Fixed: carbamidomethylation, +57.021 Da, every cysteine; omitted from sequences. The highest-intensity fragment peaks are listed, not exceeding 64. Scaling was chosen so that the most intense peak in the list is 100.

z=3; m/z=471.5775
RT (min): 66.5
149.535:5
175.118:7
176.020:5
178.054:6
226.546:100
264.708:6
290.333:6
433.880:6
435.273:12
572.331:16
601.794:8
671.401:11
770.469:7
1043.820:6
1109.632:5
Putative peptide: LPSDDDVVHFLR, probability 0.99
Mods: none | Calculated mass: 1411.7096 Da | Explained intensity: 33% | Bond coverage: 7 of 11 | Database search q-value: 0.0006 | Observed mass: 1411.711 Da
Fragment annotation: {"y1 +R": 175.12, "y3 +FL": 435.27, "y4 +H": 572.33, "y5 +V": 671.40, "y6 +V": 770.47, "y10^2": 601.79, "y11^3 +P": 433.88}

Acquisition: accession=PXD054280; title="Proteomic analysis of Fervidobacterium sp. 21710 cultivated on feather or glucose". Proteins extracted by bead-beating, short SDS-PAGE migration, single band excised, cysteines alkylated, trypsin digestion; peptides analysed on Orbitrap Exploris 480 in data-dependent mode; spectral counting. Digestion of the proteins employed trypsin. These spectra were measured on Orbitrap Exploris 480.